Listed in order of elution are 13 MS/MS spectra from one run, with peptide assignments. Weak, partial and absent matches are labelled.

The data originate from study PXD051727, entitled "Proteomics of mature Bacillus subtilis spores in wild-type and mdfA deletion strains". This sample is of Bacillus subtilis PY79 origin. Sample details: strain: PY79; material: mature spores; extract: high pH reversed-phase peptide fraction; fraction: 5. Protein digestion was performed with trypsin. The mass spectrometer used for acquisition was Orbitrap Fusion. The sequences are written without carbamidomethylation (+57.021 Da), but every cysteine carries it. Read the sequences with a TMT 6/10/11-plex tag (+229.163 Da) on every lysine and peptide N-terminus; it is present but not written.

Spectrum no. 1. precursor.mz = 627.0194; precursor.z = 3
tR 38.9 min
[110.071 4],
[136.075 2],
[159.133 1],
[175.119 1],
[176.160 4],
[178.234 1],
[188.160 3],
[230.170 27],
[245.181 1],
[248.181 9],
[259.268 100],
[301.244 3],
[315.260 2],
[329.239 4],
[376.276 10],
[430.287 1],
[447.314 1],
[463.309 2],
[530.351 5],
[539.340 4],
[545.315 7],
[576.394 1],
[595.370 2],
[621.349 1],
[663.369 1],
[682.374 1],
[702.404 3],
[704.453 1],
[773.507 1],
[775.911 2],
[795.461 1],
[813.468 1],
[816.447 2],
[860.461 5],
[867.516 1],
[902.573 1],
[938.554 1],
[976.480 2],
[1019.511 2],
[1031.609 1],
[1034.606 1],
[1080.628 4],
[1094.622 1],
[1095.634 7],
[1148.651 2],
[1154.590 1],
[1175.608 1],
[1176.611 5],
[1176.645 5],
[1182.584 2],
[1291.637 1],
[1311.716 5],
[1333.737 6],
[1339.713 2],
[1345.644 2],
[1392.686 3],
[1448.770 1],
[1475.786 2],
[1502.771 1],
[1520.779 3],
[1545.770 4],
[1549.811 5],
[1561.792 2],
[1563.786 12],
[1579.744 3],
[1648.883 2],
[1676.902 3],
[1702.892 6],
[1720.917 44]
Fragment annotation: {"y1": 376.276, "y2": 539.340, "y3": 702.404, "y4": 816.447, "y5": 976.480, "y6": 1333.737, "y7": 1448.770, "y8": 1549.811, "b1": 329.239, "b2": 430.287, "b3": 545.315, "b4": 902.573, "b6": 1176.645, "b7": 1339.713, "b8": 1502.771, "a1": 301.244, "a6": 1148.651, "a7": 1311.716, "immonium Y": 136.075, "cleaved tag": 230.170}
ID: VTDKCNYYK as its M+1 isotope (99%)
Elemental formula: C76[13C]12H139N16[15N]3O23S
Calculated monoisotopic mass: 1877.0326 Da
Explained intensity: 26%
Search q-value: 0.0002
From protein: RNA-binding protein YlxQ (rulQ, P32729)
Order not shown by the fragments: none

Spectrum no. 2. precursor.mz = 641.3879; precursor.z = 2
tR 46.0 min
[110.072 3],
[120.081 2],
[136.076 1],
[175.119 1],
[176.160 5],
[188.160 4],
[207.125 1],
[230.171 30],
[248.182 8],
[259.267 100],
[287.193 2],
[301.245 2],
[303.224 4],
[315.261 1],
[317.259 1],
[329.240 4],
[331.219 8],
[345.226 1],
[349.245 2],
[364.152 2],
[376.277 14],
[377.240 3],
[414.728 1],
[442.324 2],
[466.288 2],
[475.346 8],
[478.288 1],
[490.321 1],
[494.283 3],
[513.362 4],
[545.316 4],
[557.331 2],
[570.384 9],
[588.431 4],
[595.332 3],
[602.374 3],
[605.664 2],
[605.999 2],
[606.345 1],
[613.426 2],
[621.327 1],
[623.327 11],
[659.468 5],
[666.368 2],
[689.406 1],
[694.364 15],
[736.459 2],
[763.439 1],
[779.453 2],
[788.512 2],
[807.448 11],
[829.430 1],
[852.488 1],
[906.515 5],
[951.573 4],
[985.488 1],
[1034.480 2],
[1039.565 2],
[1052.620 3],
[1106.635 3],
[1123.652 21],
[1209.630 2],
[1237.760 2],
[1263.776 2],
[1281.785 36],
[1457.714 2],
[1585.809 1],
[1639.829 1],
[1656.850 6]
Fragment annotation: {"y1": 376.277, "y2": 490.321, "y4": 736.459, "b1": 331.219, "b3": 545.316, "a1": 303.224, "immonium F": 120.081, "cleaved tag": 230.171}
ID: TVDFVNK as its M+1 isotope (45%); or something else (55%)

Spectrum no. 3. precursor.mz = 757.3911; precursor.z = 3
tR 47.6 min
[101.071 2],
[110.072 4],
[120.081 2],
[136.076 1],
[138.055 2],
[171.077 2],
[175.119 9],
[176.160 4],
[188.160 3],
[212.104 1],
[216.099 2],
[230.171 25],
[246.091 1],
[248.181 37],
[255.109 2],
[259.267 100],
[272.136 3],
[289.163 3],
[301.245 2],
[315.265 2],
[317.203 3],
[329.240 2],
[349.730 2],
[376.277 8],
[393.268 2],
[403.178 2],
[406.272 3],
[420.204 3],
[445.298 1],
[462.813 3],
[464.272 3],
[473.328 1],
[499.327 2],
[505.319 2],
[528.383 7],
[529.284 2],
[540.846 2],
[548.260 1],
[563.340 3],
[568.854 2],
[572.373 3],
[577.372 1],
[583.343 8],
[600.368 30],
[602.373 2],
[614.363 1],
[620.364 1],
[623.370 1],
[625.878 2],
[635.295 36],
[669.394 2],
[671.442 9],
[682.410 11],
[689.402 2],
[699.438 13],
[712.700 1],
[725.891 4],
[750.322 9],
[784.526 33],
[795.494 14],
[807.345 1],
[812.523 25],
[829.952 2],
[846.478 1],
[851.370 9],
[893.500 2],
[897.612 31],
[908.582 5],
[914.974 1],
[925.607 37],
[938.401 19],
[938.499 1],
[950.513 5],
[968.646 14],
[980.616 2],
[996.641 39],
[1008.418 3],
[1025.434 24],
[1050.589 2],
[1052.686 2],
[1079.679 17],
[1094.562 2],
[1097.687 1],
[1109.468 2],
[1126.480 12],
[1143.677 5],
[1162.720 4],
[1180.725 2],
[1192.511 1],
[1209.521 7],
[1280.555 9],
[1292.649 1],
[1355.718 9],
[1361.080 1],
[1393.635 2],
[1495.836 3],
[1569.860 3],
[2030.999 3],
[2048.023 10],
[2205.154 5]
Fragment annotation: {"y1": 175.119, "y2": 289.163, "y3": 420.204, "y4": 548.260, "y5": 635.295, "y6": 750.322, "y7": 851.370, "y8": 938.401, "y9": 1025.434, "y10": 1126.480, "b1": 329.240, "b3": 600.368, "b4": 699.438, "b5": 812.523, "b6": 925.607, "b7": 996.641, "b8": 1143.677, "y2-17": 272.136, "y3-17": 403.178, "y11-64": 1209.521, "y12-64": 1280.555, "y13-64": 1393.635, "b3-17": 583.343, "b4-17": 682.410, "b5-17": 795.494, "b6-17": 908.582, "b8-64": 1079.679, "b8-18^2": 563.340, "b9-64": 1180.725, "a1": 301.245, "a3": 572.373, "a4": 671.442, "a5": 784.526, "a6": 897.612, "a7": 968.646, "internal SQ": 216.099, "internal MN": 246.091, "immonium Q": 101.071, "cleaved tag": 230.171}
ID: VRDVILAM(ox)TSSTDSQMNR as its M+1 isotope (99%)
Elemental formula: C89[13C]4H162N27[15N]O33S2
Calculated monoisotopic mass: 2268.1405 Da
Explained intensity: 62%
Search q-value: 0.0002
From protein: Purine nucleoside phosphorylase DeoD-type (deoD, O34925)
Order not shown by the fragments: R2-D3

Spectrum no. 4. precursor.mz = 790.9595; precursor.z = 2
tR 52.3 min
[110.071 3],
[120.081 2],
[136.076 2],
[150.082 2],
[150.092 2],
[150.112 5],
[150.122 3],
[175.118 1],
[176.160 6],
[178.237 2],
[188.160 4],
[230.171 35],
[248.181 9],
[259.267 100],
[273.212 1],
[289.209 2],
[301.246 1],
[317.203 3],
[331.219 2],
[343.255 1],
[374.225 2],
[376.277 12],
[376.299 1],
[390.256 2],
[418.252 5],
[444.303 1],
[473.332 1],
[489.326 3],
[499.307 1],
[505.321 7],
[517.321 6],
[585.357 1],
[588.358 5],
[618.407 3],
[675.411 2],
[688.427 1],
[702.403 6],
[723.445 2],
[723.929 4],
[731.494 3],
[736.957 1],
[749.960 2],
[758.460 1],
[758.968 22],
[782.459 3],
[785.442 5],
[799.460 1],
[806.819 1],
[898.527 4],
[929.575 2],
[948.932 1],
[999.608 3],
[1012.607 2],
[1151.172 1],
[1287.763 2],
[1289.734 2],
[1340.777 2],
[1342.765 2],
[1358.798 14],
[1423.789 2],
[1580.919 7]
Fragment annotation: {"y1": 376.277, "y2": 505.321, "y3": 618.407, "y4": 731.494, "b1": 317.203, "b2": 418.252, "b3": 517.321, "b4": 588.358, "b5": 702.403, "y7-64": 999.608, "b3-18": 499.307, "b6-64": 785.442, "b7-64": 898.527, "a1": 289.209, "a2": 390.256, "a3": 489.326, "parent-64^2": 758.460, "cleaved tag": 230.171, "parent-64^2 M+1": 758.968}
ID: STVANM(ox)LIEK as its M+1 isotope (99%)
Elemental formula: C63[13C]8H124N14[15N]2O21S
Calculated monoisotopic mass: 1578.9057 Da
Explained intensity: 38%
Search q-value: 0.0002
From protein: Dephospho-CoA kinase (coaE, O34932)
Order not shown by the fragments: none

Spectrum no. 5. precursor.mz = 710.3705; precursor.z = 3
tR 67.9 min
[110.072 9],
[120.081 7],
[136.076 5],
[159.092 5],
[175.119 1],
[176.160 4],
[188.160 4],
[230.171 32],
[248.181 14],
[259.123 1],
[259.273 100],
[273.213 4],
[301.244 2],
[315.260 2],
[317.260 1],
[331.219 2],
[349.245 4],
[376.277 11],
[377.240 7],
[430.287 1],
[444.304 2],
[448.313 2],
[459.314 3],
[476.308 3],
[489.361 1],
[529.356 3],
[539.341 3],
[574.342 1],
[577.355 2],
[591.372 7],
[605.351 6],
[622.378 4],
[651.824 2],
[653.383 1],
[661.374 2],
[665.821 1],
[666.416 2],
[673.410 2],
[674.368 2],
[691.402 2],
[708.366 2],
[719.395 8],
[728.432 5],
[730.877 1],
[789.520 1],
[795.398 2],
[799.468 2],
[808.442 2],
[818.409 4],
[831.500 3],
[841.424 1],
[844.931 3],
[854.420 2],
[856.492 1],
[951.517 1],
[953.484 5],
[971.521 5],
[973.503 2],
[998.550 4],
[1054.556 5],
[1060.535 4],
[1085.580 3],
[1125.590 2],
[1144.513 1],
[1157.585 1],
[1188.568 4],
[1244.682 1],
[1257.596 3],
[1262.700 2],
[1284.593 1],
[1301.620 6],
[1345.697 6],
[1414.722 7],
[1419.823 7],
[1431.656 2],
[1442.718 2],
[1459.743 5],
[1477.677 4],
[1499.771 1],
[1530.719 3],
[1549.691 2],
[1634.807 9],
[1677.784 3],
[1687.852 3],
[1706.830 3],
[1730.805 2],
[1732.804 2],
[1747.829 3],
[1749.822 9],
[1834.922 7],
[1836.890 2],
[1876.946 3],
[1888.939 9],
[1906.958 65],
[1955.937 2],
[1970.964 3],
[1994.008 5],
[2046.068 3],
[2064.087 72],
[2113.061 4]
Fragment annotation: {"y1": 376.277, "b1": 331.219, "b2": 444.304, "b3": 591.372, "b4": 728.432, "b5": 799.468, "b6": 856.492, "b7": 971.521, "y2-64": 459.314, "y3-64": 574.342, "y4-64": 661.374, "y5-64": 808.442, "b8-18": 1054.556, "b9-18": 1125.590, "immonium H": 110.072, "immonium F": 120.081, "cleaved tag": 230.171}
ID: TIFHAGDTALFSDM(ox)K as its M+1 isotope (65%); or something else (35%)

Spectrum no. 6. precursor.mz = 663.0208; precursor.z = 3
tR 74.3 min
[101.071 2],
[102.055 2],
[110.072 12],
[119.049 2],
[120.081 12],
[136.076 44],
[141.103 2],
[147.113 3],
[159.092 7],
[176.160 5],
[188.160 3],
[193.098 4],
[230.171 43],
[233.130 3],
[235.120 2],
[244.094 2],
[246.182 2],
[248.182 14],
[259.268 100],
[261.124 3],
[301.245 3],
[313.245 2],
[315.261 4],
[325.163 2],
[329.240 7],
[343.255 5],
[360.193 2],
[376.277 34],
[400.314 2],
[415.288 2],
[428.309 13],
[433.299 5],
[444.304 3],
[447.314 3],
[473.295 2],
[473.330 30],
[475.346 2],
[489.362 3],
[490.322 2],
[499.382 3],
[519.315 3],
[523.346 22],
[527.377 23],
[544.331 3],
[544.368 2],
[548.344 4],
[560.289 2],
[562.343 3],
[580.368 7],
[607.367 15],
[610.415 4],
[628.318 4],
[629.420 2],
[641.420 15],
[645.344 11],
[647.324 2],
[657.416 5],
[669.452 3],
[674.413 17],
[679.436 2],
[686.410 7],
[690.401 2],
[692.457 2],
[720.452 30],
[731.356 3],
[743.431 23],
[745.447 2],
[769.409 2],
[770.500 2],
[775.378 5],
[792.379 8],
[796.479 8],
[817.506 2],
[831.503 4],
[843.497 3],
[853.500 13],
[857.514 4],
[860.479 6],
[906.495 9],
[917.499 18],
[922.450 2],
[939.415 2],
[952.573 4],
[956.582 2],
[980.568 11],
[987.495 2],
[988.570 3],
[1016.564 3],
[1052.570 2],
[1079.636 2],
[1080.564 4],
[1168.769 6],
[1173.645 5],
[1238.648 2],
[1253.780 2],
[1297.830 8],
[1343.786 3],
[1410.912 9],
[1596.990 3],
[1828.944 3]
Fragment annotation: {"y1": 376.277, "y2": 523.346, "y3": 686.410, "y4": 743.431, "y5": 906.495, "b1": 329.240, "b2": 428.309, "b3": 527.377, "b4": 674.413, "b5": 745.447, "b6": 860.479, "b7": 917.499, "b8": 1080.564, "b4-64": 610.415, "b6-64": 796.479, "b7-64": 853.500, "b8-64": 1016.564, "a1": 301.245, "a2": 400.314, "a3": 499.382, "a8": 1052.570, "internal ADG": 244.094, "immonium F": 120.081, "immonium Y": 136.076, "cleaved tag": 230.171}
ID: VVVM(ox)ADGYYGYFK as its M+1 isotope (99%)
Elemental formula: C89[13C]8H142N16[15N]2O24S
Calculated monoisotopic mass: 1985.0374 Da
Explained intensity: 42%
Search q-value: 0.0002
From protein: Iron(3+)-hydroxamate-binding protein FhuD (fhuD, P37580)
Order not shown by the fragments: none

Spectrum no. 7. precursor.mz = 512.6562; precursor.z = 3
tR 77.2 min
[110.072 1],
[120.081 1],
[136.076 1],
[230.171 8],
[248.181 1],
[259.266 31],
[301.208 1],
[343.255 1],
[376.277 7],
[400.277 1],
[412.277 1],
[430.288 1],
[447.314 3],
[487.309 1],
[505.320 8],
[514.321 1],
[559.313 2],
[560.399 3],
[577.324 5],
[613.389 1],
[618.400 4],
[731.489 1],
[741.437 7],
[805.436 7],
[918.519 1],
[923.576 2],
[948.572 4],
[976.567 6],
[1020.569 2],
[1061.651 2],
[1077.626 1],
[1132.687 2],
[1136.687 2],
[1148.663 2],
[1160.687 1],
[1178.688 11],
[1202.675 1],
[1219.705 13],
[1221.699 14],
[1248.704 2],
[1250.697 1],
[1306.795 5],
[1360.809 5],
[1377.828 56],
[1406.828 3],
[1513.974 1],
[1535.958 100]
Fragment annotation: {"y1": 376.277, "y2": 447.314, "y3": 560.399, "y6": 923.576, "y8": 1136.687, "b1": 301.208, "b2": 400.277, "b3": 514.321, "b4": 613.389, "b7": 976.567, "b9": 1160.687, "y2-17": 430.288, "a7": 948.572, "a9": 1132.687, "parent": 1535.958, "cleaved tag": 230.171}
ID: AVNVIVEIAK + a sodium ion in place of a proton (+21.982 Da) (site open) (40%); or something else (60%)

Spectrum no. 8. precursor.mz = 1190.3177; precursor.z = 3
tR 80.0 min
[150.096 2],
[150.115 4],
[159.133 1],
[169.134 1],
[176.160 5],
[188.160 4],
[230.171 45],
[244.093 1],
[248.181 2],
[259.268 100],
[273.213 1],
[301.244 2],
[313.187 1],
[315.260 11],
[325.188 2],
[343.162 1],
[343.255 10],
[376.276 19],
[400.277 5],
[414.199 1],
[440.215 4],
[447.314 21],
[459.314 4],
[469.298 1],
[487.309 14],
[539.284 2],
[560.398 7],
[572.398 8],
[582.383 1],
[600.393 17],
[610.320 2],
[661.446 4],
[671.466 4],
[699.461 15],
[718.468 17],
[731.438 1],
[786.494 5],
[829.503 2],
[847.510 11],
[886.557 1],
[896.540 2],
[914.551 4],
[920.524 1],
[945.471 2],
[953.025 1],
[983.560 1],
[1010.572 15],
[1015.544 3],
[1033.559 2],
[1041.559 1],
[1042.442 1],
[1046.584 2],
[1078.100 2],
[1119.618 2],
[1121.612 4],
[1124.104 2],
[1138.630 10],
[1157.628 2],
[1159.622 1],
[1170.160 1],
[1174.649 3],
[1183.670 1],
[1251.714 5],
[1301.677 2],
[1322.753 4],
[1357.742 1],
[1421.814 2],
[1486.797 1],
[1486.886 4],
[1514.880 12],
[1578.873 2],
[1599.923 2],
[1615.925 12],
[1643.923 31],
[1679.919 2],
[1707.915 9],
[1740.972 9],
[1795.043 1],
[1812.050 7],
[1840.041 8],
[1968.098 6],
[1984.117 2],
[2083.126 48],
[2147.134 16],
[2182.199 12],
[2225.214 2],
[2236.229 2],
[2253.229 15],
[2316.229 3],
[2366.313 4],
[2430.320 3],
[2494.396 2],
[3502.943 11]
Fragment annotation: {"y1": 376.276, "y2": 447.314, "y3": 560.398, "y4": 661.446, "y5": 718.468, "y6": 847.510, "y7": 1010.572, "y8": 1138.630, "y9": 1251.714, "y10": 1322.753, "y11": 1421.814, "b1": 343.255, "b2": 400.277, "b3": 487.309, "b4": 600.393, "b5": 699.461, "b6": 786.494, "b7": 914.551, "b10": 1578.873, "b11": 1707.915, "b15": 2147.134, "b18": 2430.320, "y6-18": 829.503, "y8-17": 1121.612, "b3-18": 469.298, "b4-18": 582.383, "b7-18": 896.540, "b9-64": 1157.628, "b10-64": 1514.880, "b11-64": 1643.923, "b12-64": 1740.972, "b13-64": 1840.041, "b14-64": 1968.098, "b15-64": 2083.126, "b16-64": 2182.199, "b17-64": 2253.229, "b18-64": 2366.313, "a1": 315.260, "a3": 459.314, "a4": 572.398, "a5": 671.466, "a7": 886.557, "a11": 1679.919, "internal AIQ": 313.187, "internal PVQ": 325.188, "internal VQD": 343.162, "internal QDVA": 414.199, "internal PVQD": 440.215, "internal PVQDV": 539.284, "internal PVQDVA": 610.320, "cleaved tag": 230.171}
ID: IGSLVSQCM(ox)KEPVQDVAIQYEGTIAK as its M+1 isotope (98%)
Elemental formula: C148[13C]12H266N35[15N]3O48S2
Calculated monoisotopic mass: 3566.9297 Da
Explained intensity: 69%
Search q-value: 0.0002
From protein: D-3-phosphoglycerate dehydrogenase (serA, P35136)
Order not shown by the fragments: C8-K10, P12-D15

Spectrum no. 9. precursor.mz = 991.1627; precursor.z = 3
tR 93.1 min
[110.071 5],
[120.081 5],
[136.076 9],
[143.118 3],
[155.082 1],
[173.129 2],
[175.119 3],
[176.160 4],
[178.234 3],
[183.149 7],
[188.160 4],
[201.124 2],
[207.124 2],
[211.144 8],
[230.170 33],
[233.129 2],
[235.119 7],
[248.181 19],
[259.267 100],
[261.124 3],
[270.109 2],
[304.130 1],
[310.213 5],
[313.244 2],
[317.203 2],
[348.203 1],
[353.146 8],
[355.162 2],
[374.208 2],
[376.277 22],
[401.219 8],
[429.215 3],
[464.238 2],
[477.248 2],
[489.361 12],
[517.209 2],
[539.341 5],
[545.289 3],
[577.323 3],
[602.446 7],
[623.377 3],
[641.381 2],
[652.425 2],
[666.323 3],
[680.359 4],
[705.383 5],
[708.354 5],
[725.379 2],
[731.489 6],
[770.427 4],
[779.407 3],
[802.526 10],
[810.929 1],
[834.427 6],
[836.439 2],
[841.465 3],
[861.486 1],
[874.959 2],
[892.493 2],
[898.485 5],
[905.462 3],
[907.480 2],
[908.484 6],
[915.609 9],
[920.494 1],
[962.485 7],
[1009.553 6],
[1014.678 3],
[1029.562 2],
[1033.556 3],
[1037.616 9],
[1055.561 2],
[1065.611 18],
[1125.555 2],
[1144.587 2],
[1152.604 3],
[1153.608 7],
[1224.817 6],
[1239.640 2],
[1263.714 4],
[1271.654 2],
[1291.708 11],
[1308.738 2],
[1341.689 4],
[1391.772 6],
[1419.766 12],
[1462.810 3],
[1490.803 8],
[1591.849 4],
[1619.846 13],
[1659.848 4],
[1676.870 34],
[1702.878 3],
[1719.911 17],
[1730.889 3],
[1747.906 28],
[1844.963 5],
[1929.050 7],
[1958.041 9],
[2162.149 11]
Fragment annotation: {"y1": 175.119, "y5": 666.323, "y6": 779.407, "y7": 892.493, "y8": 1055.561, "y9": 1152.604, "y10": 1239.640, "b1": 317.203, "b2": 464.238, "b3": 577.323, "b4": 705.383, "b5": 834.427, "b6": 905.462, "b7": 962.485, "b8": 1125.555, "b4-64": 641.381, "b5-64": 770.427, "b6-64": 841.465, "b7-64": 898.485, "immonium F": 120.081, "immonium Y": 136.076, "cleaved tag": 230.170, "y9 M+1": 1153.608}
ID: SM(ox)LQEAGYTVGTFTSPYIITFNER as its M+1 isotope (90%)
Elemental formula: C131[13C]4H205N30[15N]O42S
Calculated monoisotopic mass: 2969.4684 Da
Explained intensity: 17%
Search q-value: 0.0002
From protein: Dihydrofolate synthase/folylpolyglutamate synthase (folC, Q05865)
Order not shown by the fragments: T9-T14, T20-E23

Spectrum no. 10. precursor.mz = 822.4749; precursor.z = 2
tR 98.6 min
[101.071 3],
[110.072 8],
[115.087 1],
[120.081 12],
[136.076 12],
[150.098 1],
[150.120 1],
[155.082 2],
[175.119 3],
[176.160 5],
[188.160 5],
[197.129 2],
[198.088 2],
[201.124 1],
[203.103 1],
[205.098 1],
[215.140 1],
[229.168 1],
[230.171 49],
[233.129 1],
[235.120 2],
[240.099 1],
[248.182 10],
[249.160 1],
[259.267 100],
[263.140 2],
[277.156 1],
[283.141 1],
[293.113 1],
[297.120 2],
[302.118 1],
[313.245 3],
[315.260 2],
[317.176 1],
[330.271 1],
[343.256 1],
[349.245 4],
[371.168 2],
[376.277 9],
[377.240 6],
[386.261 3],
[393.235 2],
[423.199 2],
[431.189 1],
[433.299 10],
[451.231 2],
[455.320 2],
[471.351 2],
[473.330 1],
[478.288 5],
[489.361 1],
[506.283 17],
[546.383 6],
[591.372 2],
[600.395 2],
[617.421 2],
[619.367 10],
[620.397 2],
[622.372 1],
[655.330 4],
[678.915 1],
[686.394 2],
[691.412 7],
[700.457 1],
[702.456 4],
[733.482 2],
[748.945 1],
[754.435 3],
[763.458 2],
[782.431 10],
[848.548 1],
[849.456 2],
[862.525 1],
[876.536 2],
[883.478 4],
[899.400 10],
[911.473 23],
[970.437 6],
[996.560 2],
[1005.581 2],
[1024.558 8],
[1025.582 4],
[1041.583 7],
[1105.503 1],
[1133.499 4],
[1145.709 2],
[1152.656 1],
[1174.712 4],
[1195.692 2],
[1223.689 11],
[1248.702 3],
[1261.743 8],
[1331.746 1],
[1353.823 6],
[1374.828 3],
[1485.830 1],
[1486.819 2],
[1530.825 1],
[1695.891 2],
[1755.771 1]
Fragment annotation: {"y2": 263.140, "y3": 620.397, "y4": 733.482, "y5": 862.525, "y6": 1025.582, "b1": 377.240, "b2": 506.283, "b3": 619.367, "b4": 782.431, "b5": 911.473, "b6": 1024.558, "b7^2": 691.412, "a1": 349.245, "a2": 478.288, "a3": 591.372, "a4": 754.435, "a5": 883.478, "a6": 996.560, "internal ELK": 600.395, "internal YELK": 763.458, "immonium F": 120.081, "immonium Y": 136.076, "cleaved tag": 230.171}
ID: FELYELKPF (99%)
Elemental formula: C76[13C]8H124N12[15N]2O19
Calculated monoisotopic mass: 1642.9376 Da
Explained intensity: 38%
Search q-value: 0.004
From protein: DEAD-box ATP-dependent RNA helicase CshB (cshB, P54475)
Order not shown by the fragments: P8-F9

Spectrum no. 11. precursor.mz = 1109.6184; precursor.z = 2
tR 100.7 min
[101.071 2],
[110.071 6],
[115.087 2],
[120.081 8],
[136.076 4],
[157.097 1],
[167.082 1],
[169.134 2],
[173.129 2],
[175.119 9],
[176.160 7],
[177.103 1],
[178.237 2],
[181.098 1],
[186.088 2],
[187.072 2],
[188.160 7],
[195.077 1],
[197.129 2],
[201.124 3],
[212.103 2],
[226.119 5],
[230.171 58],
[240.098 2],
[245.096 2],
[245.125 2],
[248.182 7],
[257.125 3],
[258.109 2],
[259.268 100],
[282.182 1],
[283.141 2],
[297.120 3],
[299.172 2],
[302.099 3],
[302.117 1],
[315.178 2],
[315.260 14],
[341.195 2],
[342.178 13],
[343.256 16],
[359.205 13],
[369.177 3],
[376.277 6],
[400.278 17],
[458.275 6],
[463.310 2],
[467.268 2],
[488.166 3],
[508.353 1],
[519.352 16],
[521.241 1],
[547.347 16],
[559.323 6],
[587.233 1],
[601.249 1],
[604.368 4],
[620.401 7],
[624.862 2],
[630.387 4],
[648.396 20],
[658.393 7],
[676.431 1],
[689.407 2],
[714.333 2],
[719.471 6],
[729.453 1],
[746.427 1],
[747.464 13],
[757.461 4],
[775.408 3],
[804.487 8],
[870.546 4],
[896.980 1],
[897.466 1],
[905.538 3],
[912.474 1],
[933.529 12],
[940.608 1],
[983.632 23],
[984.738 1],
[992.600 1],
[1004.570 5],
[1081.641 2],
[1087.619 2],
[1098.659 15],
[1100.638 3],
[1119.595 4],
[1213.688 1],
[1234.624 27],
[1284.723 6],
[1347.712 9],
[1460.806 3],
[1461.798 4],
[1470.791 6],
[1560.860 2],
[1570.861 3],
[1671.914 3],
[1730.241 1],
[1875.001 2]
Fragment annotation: {"y1": 175.119, "y3": 359.205, "y4": 458.275, "y5": 559.323, "y6": 658.393, "y7": 757.461, "y8": 870.546, "y9": 983.632, "y10": 1098.659, "y11": 1213.688, "y12": 1284.723, "y14": 1470.791, "y18": 1875.001, "b1": 343.256, "b2": 400.278, "b3": 547.347, "b4": 648.396, "b5": 747.464, "b6": 804.487, "b7": 933.529, "b8": 1004.570, "b9": 1119.595, "b10": 1234.624, "b11": 1347.712, "y2-17": 245.125, "y3-18": 341.195, "y3-17": 342.178, "y10-17": 1081.641, "b4-18": 630.387, "b5-18": 729.453, "a1": 315.260, "a3": 519.352, "a4": 620.401, "a5": 719.471, "a7": 905.538, "internal VG": 157.097, "internal VP-28": 169.134, "internal TV-28": 173.129, "internal GE": 187.072, "internal VP": 197.129, "internal TV": 201.124, "internal GEA-18": 240.098, "internal GEA": 258.109, "internal ADD": 302.099, "immonium F": 120.081, "cleaved tag": 230.171}
ID: LGFTVGEADDLLVVTVPSR as its M+1 isotope (99%)
Elemental formula: C97[13C]4H166N23[15N]O31
Calculated monoisotopic mass: 2216.2255 Da
Explained intensity: 64%
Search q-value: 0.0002
From protein: Phenylalanine--tRNA ligase beta subunit (pheT, P17922)
Order not shown by the fragments: P17-S18

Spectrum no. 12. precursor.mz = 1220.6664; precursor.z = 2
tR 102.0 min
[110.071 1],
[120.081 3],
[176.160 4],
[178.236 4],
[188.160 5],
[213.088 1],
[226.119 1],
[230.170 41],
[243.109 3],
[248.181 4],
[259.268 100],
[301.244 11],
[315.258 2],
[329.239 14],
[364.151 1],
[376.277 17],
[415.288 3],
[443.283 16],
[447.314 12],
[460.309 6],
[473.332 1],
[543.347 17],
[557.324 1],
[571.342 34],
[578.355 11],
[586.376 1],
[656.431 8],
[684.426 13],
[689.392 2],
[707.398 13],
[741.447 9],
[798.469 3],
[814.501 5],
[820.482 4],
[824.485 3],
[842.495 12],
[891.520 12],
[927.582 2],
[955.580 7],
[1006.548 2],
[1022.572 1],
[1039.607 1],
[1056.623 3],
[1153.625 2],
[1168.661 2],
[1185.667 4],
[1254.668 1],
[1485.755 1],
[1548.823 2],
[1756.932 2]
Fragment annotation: {"y1": 376.277, "y2": 447.314, "y3": 578.355, "y4": 707.398, "y5": 820.482, "y6": 891.520, "y7": 1006.548, "y8": 1153.625, "y9": 1254.668, "b1": 329.239, "b2": 443.283, "b3": 571.342, "b4": 684.426, "b5": 741.447, "b6": 842.495, "b7": 955.580, "b8": 1056.623, "b9": 1185.667, "b12": 1548.823, "y4-18": 689.392, "b6-18": 824.485, "b8-17": 1039.607, "a1": 301.244, "a2": 415.288, "a3": 543.347, "a4": 656.431, "a6": 814.501, "a7": 927.582, "internal NQ": 243.109, "internal TFD": 364.151, "immonium F": 120.081, "cleaved tag": 230.170}
ID: VNQIGTLTETFDAIEMAK as its M+1 isotope (99%)
Elemental formula: C102[13C]8H181N23[15N]2O34S
Calculated monoisotopic mass: 2438.3133 Da
Explained intensity: 67%
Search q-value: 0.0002
From protein: Enolase (eno, P37869)
Order not shown by the fragments: none

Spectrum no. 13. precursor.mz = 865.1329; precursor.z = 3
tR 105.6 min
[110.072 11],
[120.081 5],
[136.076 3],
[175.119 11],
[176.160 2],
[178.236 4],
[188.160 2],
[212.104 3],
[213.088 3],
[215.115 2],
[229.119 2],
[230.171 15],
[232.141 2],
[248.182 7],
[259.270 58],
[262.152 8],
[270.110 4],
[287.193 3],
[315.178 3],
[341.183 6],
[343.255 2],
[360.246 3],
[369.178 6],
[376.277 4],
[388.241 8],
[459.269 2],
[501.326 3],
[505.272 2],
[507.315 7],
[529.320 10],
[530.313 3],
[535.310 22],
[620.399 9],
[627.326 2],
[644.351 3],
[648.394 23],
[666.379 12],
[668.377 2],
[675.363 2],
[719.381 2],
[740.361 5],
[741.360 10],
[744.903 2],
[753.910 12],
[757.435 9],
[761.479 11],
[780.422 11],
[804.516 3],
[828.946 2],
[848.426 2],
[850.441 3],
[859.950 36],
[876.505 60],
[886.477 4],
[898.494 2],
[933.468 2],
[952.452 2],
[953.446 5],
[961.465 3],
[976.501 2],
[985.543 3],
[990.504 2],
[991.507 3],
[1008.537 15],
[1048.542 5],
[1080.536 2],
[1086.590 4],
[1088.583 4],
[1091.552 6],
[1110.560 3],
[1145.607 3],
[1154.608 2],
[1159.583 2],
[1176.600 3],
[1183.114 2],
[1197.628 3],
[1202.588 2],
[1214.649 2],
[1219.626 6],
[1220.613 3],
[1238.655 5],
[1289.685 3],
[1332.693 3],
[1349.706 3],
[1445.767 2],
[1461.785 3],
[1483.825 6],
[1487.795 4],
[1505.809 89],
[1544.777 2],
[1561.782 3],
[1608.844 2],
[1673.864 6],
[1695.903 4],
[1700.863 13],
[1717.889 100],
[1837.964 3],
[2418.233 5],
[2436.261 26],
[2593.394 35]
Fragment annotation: none
ID: no peptide assigned